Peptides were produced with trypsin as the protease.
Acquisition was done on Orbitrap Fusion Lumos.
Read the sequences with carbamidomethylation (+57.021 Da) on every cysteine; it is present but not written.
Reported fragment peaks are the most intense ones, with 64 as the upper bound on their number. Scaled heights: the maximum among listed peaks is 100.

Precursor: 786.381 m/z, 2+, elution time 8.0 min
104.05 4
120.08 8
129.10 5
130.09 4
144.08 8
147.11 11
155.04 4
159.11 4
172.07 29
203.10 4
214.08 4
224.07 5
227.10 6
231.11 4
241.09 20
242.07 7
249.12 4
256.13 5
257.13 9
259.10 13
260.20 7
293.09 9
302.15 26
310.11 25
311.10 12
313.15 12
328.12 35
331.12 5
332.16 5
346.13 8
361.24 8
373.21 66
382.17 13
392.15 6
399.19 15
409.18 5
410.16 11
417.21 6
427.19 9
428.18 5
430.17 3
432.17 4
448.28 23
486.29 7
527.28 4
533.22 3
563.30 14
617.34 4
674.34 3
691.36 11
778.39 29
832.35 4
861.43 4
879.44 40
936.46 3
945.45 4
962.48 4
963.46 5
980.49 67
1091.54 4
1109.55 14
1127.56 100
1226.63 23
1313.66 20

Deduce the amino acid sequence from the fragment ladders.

The precursor is at m/z 786.381, its charge is 2+, and its neutral mass is 1570.747 Da.

y ladder as read from the C-terminus, with water plus a proton (19.018) as the base:
y1 147.11: +128.09 = K
y2 260.20: +113.09 = L/I
y3 361.24: +101.04 = T
y4 448.28: +87.04 = S
y5 563.30: +115.02 = D
y6 691.36: +128.06 = Q
y7 778.39: +87.03 = S
y8 879.44: +101.05 = T
y9 980.49: +101.05 = T
y10 1127.56: +147.07 = F
y11 1226.63: +99.07 = V
y12 1313.66: +87.03 = S
MH+ - last y ion: 258.09 = perhaps E + E

b ions, from the N-terminus, starting at a proton (1.007):
b2 172.07: +171.06 = a gap that fits G + N (order open)
b3 259.10: +87.03 = S
b4 346.13: +87.03 = S

So far the sequence reads [171.06 Da]SSVFTTSQDSTLK, with masses in place of the unread parts. L = Leu or Ile.

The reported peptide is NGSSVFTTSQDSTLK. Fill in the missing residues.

171.06: NG, 171.064 by calculation
The whole peptide comes to 1570.747 Da, against 1570.747 measured.

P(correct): 99%
What each peak is:
- 120.08: immonium F
- 129.10: y1-H2O
- 130.09: y1-NH3
- 144.08: a2
- 147.11: y1
- 155.04: b2-NH3
- 172.07: b2
- 203.10: TT internal
- 231.11: a3
- 241.09: b3-H2O
- 242.07: b3-NH3
- 249.12: FT internal
- 259.10: b3
- 260.20: y2
- 328.12: b4-H2O
- 331.12: SQD internal
- 346.13: b4
- 361.24: y3
- 427.19: b5-H2O
- 428.18: b5-NH3
- 432.17: TSQD internal
- 448.28: y4
- 563.30: y5
- 674.34: y6-NH3
- 691.36: y6
- 778.39: y7
- 861.43: y8-H2O
- 879.44: y8
- 962.48: y9-H2O
- 963.46: y9-NH3
- 980.49: y9
- 1109.55: y10-H2O
- 1127.56: y10
- 1226.63: y11
- 1313.66: y12